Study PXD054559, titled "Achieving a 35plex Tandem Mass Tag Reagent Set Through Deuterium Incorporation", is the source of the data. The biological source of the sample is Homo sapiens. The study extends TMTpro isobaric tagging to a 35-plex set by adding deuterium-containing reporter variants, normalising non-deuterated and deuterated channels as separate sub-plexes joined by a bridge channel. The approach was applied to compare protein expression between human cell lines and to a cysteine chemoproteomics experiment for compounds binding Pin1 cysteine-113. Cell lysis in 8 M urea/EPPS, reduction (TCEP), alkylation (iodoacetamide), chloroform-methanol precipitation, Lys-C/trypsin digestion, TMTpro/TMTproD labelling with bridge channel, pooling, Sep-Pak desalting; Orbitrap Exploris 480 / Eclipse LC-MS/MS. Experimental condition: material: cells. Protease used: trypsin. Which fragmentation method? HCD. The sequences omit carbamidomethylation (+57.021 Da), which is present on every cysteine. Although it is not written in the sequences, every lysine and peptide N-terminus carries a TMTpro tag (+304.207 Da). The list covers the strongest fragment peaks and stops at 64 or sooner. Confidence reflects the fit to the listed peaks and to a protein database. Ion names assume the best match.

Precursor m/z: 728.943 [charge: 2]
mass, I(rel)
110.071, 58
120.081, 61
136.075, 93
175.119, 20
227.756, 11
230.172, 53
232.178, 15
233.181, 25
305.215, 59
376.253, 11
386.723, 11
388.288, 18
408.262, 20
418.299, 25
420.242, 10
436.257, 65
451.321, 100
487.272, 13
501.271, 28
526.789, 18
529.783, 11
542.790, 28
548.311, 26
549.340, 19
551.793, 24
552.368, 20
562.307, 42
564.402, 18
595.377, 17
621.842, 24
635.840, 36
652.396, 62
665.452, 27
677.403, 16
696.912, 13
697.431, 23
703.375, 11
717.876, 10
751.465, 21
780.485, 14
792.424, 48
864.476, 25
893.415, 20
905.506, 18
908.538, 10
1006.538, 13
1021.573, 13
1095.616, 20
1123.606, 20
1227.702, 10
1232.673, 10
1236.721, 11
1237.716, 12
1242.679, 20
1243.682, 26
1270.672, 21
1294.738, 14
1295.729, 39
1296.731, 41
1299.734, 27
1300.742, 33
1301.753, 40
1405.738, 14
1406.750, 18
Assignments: y1 +K 451.321, y2 +T 552.368, y3 +L 665.452, y4 +D 780.485, y5 +Q 908.538, b1 +M 436.257, b2 +I 549.340, b3 +Q 677.403, b4 +D 792.424, b5 +L 905.506, a1 408.262, intact tag 305.215
Best match: MIQDLTK
Reliability: 90%
Modified residues: only the fixed ones
Explained intensity: 25%
From protein: Glutamine-dependent NAD(+) synthetase (NADSYN1, Q6IA69)
Protein positions: 146-152
Species: Homo sapiens
Observed mass: 1455.871 Da
Order taken from the database: none
Probable second peptide in the scan: RLEEYGAFYVGGSK (3+), giving y3 595.377, y4 652.396, y5 751.465, b7 1123.606, b8 1270.672